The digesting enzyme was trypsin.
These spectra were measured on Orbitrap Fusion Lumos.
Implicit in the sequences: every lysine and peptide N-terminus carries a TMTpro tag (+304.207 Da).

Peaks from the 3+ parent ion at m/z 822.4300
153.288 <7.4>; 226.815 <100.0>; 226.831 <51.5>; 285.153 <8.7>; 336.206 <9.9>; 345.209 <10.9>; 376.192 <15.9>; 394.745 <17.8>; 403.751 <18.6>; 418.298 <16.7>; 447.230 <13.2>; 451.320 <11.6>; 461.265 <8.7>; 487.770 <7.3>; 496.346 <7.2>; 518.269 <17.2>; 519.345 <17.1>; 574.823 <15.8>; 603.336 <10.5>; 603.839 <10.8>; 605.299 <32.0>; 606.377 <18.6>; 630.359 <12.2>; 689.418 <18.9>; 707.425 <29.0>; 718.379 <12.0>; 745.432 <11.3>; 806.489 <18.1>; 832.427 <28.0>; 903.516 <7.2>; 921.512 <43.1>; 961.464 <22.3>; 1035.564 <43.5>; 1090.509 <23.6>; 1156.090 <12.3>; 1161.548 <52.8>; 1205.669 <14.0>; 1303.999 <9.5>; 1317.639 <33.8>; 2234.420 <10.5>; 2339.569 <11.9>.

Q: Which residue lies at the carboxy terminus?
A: R, that is, arginine.

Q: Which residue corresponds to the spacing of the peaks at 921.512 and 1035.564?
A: It works out to 114.052, which fits asparagine (N) (residue mass 114.043).

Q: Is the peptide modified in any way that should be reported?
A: Yes, the peptide carries deamidation on Q12.

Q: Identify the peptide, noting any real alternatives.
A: LTSTVDNLGVAQ(deam)ENLSAANSR
Match probability: 99%

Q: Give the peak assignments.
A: 285.153 -> internal NLG | 376.192 -> y3 | 418.298 -> b1 | 447.230 -> y4 | 518.269 -> y5 | 519.345 -> b2 | 605.299 -> y6 | 606.377 -> b3 | 689.418 -> b4-H2O | 707.425 -> b4 | 718.379 -> y7 | 806.489 -> b5 | 832.427 -> y8 | 903.516 -> b6-H2O | 921.512 -> b6 | 961.464 -> y9 | 1035.564 -> b7 | 1090.509 -> y10 | 1161.548 -> y11 | 1205.669 -> b9 | 1317.639 -> y13

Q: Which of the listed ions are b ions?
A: b1, b2, b3, b4, b5, b6, b7 and b9.

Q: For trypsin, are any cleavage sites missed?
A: No.